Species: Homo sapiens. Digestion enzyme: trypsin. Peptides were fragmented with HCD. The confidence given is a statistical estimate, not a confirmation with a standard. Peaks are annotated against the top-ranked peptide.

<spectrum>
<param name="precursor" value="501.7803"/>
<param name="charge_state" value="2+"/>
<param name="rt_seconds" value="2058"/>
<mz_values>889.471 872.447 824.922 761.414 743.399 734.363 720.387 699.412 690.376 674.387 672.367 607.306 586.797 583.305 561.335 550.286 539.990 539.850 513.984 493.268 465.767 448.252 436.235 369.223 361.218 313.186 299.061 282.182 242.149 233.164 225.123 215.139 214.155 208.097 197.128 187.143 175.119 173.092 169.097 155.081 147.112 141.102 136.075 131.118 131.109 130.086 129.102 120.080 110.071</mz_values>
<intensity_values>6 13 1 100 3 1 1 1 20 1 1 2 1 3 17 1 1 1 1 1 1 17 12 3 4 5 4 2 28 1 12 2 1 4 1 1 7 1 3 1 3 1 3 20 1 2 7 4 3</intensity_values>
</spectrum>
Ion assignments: 129.102 is y1-H2O | 130.086 is y1-NH3 | 147.112 is y1 | 214.155 is a2 | 225.123 is b2-NH3 | 242.149 is b2 | 313.186 is b3 | 361.218 is y3 | 436.235 is y8-H2O^2 | 448.252 is y4 | 493.268 is precursor-NH3^2 | 561.335 is y5 | 672.367 is y6-H2O | 690.376 is y6 | 743.399 is y7-H2O | 761.414 is y7 | 872.447 is y8-NH3 | 889.471 is y8
Call: LQAEISN[Deamidated]VK
ID confidence: strong, 90%
Other candidates: none
Intensity explained: 76%
Bonds covered: 7 of 8
Source protein: Keratin, type II cytoskeletal 1b (KRT77, Q7Z794)
Location: 392-400
Precursor neutral mass: 1001.546 Da
Residues the ladder does not order: N7-V8